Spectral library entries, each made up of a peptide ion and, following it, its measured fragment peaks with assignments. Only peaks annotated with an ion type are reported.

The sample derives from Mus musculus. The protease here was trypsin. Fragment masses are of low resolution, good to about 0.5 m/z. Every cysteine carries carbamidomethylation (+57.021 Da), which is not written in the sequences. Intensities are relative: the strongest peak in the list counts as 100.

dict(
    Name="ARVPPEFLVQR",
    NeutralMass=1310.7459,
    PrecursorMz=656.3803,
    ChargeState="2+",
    peaks=[(120.13,24.5,"imm(F)"),(175.12,51.7,"y1"),(200.13,24.1,"a2"),(211.12,60.5,"b2-NH3"),(228.20,64.8,"b2"),(286.12,19.6,"y2-NH3"),(299.20,21.8,"a3"),(327.24,33.0,"b3"),(493.50,77.6,"y8++"),(650.39,32.1,"b6"),(662.46,22.4,"y5"),(791.57,18.8,"y6"),(797.44,23.7,"b7"),(888.54,28.2,"y7"),(889.59,18.5,"y7 isotope"),(910.53,17.5,"b8"),(985.62,100.0,"y8"),(986.53,43.4,"y8 isotope"),(1009.68,15.5,"b9"),(1084.72,35.2,"y9")]
)
Confidence in the match: 0.99

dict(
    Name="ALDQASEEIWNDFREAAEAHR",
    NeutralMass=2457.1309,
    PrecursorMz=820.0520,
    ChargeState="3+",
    peaks=[(110.13,18.7,"imm(H)"),(120.13,15.1,"imm(F)"),(157.10,44.3,"a2 or y1-H2O"),(175.13,29.8,"y1"),(185.12,32.1,"b2"),(300.15,13.8,"b3"),(383.27,15.0,"y3"),(543.95,55.3,"y9++"),(601.45,12.9,"y10++"),(751.61,23.5,"y12++ or b13-H2O++"),(783.47,14.0,"y7"),(808.12,34.4,"y13++"),(872.70,50.1,"y14++"),(937.11,33.7,"y15++"),(980.75,100.0,"y16++"),(1016.01,38.3,"y17++"),(1137.77,25.8,"y19++")]
)
Confidence in the match: 0.99

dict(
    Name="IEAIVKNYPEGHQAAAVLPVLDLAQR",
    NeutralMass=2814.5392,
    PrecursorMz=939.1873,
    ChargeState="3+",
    peaks=[(110.04,19.8,"imm(H)"),(175.16,13.3,"y1"),(215.18,17.0,"a2"),(243.18,52.4,"b2"),(314.19,64.5,"b3"),(399.26,15.3,"a4"),(427.22,21.0,"b4"),(487.34,46.6,"y4"),(488.34,9.4,"y4 isotope"),(676.51,15.4,"b12++"),(715.37,14.8,"y6"),(740.57,17.9,"b13++"),(776.17,22.4,"b14++"),(811.65,18.3,"b15++"),(847.25,17.7,"b16++"),(911.55,100.0,"y8"),(912.53,48.4,"y8 isotope"),(943.15,11.9,"y18++"),(1024.73,44.6,"y9 or y19++"),(1123.79,22.4,"y10"),(1124.72,16.1,"y10 isotope"),(1194.76,29.7,"y11"),(1195.76,24.7,"y11 isotope"),(1265.79,21.5,"y12"),(1266.80,16.9,"y12 isotope"),(1336.85,22.3,"y13"),(1337.85,17.3,"y13 isotope")]
)
Confidence in the match: 0.99

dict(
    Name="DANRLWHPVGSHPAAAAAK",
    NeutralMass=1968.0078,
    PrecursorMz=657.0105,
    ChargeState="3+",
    peaks=[(110.09,70.1,"imm(H)"),(147.09,42.0,"y1"),(169.12,49.4,"b2-H2O"),(187.15,43.7,"b2"),(539.04,61.6,"y12++"),(570.48,38.1,"b5"),(599.44,80.0,"y7"),(686.10,64.0,"b12++"),(756.45,75.8,"b6"),(770.15,43.8,"b14++"),(805.53,40.3,"b15++"),(880.49,35.1,"y10"),(893.48,100.0,"b7"),(894.48,45.8,"b7 isotope")]
)
Confidence in the match: 0.99

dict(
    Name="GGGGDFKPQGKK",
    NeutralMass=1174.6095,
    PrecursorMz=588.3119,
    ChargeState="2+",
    peaks=[(115.10,23.3,"b2"),(129.11,100.0,"y1-H2O"),(147.08,40.0,"y1"),(332.30,20.7,"y3"),(460.47,20.1,"y4"),(531.49,41.6,"y10++"),(539.28,29.3,"y5-H2O"),(557.37,85.4,"y5"),(558.34,24.8,"y5 isotope"),(560.07,26.9,"y11++"),(579.49,19.0,"p-H2O++"),(685.46,23.0,"y6")]
)
Confidence in the match: 0.99